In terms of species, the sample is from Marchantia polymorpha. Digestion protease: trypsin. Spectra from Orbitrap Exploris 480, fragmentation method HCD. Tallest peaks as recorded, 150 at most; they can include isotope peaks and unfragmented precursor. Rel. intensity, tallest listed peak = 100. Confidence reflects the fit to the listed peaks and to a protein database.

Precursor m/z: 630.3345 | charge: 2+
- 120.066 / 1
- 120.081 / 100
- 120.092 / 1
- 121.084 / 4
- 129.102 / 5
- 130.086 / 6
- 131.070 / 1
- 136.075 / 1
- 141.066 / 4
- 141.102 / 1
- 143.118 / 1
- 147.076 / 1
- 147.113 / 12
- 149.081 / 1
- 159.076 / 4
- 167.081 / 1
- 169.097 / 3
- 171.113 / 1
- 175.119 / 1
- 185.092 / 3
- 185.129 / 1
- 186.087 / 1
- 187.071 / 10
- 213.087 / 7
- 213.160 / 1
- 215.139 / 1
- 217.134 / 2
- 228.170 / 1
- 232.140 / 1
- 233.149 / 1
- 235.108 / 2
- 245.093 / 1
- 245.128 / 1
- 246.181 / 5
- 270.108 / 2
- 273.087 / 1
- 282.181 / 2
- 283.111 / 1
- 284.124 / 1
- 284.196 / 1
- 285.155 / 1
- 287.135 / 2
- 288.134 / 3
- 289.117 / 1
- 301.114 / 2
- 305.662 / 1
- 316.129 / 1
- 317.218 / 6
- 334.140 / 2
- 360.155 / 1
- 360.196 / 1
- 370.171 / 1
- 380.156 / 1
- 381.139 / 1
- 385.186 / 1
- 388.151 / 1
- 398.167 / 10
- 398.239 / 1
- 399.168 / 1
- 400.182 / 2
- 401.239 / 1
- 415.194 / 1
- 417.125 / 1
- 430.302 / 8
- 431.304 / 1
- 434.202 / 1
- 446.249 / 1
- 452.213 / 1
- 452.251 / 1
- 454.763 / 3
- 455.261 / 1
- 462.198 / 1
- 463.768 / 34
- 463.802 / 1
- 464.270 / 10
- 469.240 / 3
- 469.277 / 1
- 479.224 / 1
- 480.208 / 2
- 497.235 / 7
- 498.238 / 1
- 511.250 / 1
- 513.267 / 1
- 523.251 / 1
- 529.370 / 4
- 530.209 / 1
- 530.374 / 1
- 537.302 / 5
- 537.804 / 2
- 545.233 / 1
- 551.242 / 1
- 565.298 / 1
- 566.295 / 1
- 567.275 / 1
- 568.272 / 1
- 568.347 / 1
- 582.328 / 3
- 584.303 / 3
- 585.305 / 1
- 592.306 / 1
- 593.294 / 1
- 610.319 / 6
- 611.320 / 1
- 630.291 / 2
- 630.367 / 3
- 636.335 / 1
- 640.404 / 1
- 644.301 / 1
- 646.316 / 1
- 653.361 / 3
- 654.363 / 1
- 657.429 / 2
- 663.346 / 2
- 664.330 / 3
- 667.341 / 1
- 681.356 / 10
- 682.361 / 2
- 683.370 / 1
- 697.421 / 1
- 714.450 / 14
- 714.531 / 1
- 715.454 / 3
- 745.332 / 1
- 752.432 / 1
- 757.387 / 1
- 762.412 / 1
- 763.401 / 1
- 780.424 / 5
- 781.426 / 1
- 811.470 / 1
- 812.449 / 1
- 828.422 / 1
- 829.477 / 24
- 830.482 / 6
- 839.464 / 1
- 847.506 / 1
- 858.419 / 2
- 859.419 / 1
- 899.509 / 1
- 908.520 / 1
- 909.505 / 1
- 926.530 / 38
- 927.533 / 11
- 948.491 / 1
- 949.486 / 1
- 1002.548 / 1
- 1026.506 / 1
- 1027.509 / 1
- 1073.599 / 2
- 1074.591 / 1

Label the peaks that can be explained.
120.081 is imm(F), 121.084 is imm(F) 13C, 129.102 is y1-H2O, 130.086 is y1-NH3, 143.118 is AV-CO internal, 147.113 is y1, 159.076 is a2, 171.113 is AV internal, 185.092 is PD-CO internal, 185.129 is LA internal, 186.087 is GQ internal, 187.071 is b2, 213.087 is PD internal, 213.160 is VL internal, 217.134 is FP-CO internal, 228.170 is y2-H2O, 245.128 is FP internal, 246.181 is y2, 270.108 is PDG internal, 284.196 is VLA internal, 285.155 is GQV internal, 301.114 is DGQ internal, 316.129 is b3-H2O, 317.218 is y3, 334.140 is b3, 360.155 is DFP internal, 398.167 is PDGQ internal, 398.239 is GQVL internal, 399.168 is PDGQ internal 13C, 400.182 is DGQV internal, 430.302 is y4, 431.304 is y4 13C, 454.763 is y9-H2O++, 455.261 is y9-H2O++ 13C, 463.768 is y9++, 464.270 is y9++ 13C, 497.235 is PDGQV internal, 498.238 is PDGQV internal 13C, 529.370 is y5, 530.374 is y5 13C, 537.302 is y10++, 537.804 is y10++ 13C, 610.319 is PDGQVL internal, 611.320 is PDGQVL internal 13C, 640.404 is y6-NH3, 657.429 is y6, 697.421 is y7-NH3, 714.450 is y7, 715.454 is y7 13C, 811.470 is y8-H2O, 812.449 is y8-NH3, 829.477 is y8, 830.482 is y8 13C, 908.520 is y9-H2O, 909.505 is y9-NH3, 926.530 is y9, 927.533 is y9 13C, 1073.599 is y10

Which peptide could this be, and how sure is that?
ADFPDGQVLAVK 0.99

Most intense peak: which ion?
The identity of the m/z 120.081 peak is imm(F): the immonium ion of phenylalanine.

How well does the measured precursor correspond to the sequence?
-1.0 ppm, based on a calculated m/z of 630.3352.